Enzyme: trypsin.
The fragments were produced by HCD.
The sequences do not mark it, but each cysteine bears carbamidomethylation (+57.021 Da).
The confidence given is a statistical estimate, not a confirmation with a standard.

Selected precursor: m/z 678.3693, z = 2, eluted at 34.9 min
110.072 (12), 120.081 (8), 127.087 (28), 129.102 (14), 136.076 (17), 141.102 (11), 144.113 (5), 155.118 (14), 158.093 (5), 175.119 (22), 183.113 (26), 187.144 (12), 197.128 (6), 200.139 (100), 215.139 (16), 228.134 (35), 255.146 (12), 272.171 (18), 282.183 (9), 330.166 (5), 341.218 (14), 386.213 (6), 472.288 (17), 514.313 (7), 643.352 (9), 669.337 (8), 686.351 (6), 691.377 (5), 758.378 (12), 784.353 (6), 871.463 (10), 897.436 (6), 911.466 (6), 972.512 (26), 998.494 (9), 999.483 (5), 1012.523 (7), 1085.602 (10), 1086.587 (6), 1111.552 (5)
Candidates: no confident match